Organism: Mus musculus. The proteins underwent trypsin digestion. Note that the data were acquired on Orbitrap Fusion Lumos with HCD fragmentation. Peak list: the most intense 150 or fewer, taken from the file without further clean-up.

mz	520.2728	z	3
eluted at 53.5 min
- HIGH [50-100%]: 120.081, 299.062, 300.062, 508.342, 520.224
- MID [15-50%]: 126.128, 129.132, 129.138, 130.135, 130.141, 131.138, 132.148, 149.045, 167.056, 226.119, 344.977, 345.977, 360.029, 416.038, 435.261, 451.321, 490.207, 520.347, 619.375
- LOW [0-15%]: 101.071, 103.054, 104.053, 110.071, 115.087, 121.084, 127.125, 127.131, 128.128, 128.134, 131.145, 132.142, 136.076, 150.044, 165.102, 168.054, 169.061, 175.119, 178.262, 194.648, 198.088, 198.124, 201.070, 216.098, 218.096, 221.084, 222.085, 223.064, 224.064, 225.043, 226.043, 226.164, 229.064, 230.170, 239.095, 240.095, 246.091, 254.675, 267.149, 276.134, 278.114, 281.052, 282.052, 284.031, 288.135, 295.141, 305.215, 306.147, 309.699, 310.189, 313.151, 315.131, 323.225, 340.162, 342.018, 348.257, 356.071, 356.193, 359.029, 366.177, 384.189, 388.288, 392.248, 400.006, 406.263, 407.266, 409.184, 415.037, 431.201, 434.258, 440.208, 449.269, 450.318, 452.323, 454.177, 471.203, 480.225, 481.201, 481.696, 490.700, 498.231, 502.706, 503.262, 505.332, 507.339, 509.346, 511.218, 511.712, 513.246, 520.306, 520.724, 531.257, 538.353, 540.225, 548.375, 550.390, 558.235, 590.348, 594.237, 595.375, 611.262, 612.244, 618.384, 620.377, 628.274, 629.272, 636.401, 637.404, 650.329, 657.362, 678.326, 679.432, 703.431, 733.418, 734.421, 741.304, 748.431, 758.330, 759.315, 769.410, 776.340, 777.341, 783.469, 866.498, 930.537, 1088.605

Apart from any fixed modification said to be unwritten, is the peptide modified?
Yes. Modification(s): a TMTpro tag on K11.

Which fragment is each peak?
451.321 y1; 226.164 y1^2+; 508.342 y2; 254.675 y2^2+; 636.401 y3; 783.469 y4; 930.537 y5; 1088.605 y7; 657.362 y9^2+; 246.091 b2; 471.203 b4; 558.235 b5; 629.272 b6; 776.340 b7; 619.375 y3-NH3; 310.189 y3-NH3^2+; 229.064 b2-NH3; 454.177 b4-NH3; 540.225 b5-H2O; 611.262 b6-H2O; 612.244 b6-NH3; 758.330 b7-H2O; 759.315 b7-NH3; 218.096 a2; 288.135 internal SAF-H2O; 295.141 internal PQS-H2O; 306.147 internal SAF; 313.151 internal PQS; 340.162 internal NPQ; 384.189 internal PQSA; 480.225 internal FFQG; 531.257 internal PQSAF; 678.326 internal PQSAFF; 101.071 Imm-Q; 104.053 Imm-M; 120.081 Imm-F; 305.215 cleaved tag; 126.128 tag reporter; 127.125 tag reporter; 127.131 tag reporter; 128.128 tag reporter; 128.134 tag reporter; 129.132 tag reporter; 129.138 tag reporter; 130.135 tag reporter; 130.141 tag reporter; 131.138 tag reporter; 131.145 tag reporter; 132.142 tag reporter; 132.148 tag reporter; 121.084 Imm-F M+1; 452.323 y1 M+1; 509.346 y2 M+1; 620.377 y3-NH3 M+1; 637.404 y3 M+1; 777.341 b7 M+1

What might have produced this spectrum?
  MNPQSAFFQGK[TMTpro] | confident

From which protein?
Sterol carrier protein 2 (Scp2, P32020), residues 512 to 522.

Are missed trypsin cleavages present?
Missed sites: 0.